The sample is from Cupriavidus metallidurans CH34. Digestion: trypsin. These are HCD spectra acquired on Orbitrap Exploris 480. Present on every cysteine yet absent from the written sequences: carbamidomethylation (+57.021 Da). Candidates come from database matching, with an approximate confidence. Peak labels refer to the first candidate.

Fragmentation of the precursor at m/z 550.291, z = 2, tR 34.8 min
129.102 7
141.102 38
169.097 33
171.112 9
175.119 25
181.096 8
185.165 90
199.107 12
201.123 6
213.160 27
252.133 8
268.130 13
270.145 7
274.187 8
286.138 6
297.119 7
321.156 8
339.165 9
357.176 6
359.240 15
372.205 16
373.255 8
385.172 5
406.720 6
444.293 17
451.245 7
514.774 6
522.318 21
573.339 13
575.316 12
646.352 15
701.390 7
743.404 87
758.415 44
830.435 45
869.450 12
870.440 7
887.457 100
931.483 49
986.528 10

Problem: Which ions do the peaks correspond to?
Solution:
- y1 +R, 175.12
- y3 +LA, 359.24
- y5 +TD, 575.32
- y6 +A, 646.35
- y7 +P, 743.40
- y7^2+, 372.21
- y8 +S, 830.44
- y9 +T, 931.48
- y10^2+ +P, 514.77
- b2 +AP, 169.10
- b3 +T, 270.15
- b4 +S, 357.18
- y8-H2O^2+, 406.72
- b3-H2O, 252.13
- b4-H2O, 339.17
- a2, 141.10
- PT-CO internal, 171.11
- PT-H2O internal, 181.10
- PT internal, 199.11
- PTS-H2O internal, 268.13
- PTS internal, 286.14
- PATD internal, 385.17

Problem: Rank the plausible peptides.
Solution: APTSPATDLAR (99%)
Looks chimeric with: LVEGQEAVVR (2+, m/z 550.31): b2 213.16, y2 274.19, y3 373.26, y4 444.29, y5 573.34, y6 701.39, y7 758.42, y8 887.46, y9 986.53